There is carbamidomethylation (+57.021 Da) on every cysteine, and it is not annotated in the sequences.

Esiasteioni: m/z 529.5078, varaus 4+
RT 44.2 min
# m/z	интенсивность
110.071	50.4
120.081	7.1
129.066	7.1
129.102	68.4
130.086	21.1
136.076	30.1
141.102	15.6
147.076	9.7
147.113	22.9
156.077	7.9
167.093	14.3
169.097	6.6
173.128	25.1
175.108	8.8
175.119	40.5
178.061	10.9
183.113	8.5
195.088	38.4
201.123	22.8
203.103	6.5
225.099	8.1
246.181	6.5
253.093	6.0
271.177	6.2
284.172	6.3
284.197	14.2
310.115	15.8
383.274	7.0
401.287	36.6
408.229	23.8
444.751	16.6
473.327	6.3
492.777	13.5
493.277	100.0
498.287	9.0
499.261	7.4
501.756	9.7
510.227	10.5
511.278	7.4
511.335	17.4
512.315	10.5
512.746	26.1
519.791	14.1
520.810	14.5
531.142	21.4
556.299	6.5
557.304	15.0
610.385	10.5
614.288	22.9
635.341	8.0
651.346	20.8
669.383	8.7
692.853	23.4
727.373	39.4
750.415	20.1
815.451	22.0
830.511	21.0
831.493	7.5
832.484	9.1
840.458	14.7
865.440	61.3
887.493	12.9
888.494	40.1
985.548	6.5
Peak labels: 147.113 is y1 +K | 284.172 is y2 +H | 499.261 is y4 +QS | 167.093 is y4+++ | 614.288 is y5 +D | 727.373 is y6 +L | 840.458 is y7 +I | 203.103 is b2 +TT | 510.227 is b9++ | 129.102 is y1-H2O | 130.086 is y1-NH3 | 175.108 is a2 | 110.071 is immonium H | 136.076 is immonium Y
Proposed peptide: TTVHSYTNDQQILDQSHK
How sure: strong, 90%
Mass error: -0.4 ppm | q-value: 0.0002 | Observed mass: 2114.002 Da | Order not shown by the fragments: V3-D9, Q15-S16

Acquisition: Enzyme: trypsin. The spectra come from Orbitrap Exploris 480, and fragmentation was by HCD.